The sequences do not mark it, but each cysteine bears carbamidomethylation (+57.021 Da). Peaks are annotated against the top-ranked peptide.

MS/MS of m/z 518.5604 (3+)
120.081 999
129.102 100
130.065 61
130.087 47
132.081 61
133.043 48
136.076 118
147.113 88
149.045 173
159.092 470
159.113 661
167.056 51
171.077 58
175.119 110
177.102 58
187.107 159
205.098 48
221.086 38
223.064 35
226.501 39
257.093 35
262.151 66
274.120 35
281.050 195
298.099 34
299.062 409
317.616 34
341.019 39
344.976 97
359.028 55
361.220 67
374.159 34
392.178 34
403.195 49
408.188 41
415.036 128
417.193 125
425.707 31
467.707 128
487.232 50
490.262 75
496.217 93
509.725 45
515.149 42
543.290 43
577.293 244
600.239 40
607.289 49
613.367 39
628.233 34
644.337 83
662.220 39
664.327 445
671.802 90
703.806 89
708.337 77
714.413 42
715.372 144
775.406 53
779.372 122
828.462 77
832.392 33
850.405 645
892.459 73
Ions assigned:
y1: 175.119
y5: 607.289
y6: 708.337
y7: 779.372
y8: 892.459
y12^2: 703.806
b2: 205.098
b5: 662.220
y5-CH4SO: 543.290
y6-CH4SO: 644.337
y7-CH4SO: 715.372
y8-CH4SO: 828.462
y12-CH4SO^2: 671.802
a2: 177.102
GCCH internal: 515.149
immonium F: 120.081
immonium C(cam): 133.043
Putative peptide: FGCCHLATGDM(ox)LR, 0.99
Modifications: oxidation on M11 | Elemental formula: C63H100N20O20S3 | Mass error: +0.6 ppm | Matched intensity: 28% | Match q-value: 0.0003

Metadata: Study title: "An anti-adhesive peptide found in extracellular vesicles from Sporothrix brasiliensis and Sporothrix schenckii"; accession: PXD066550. Organism of origin: Sporothrix sp. Protease used: trypsin. Acquisition: HCD on Orbitrap Exploris 480.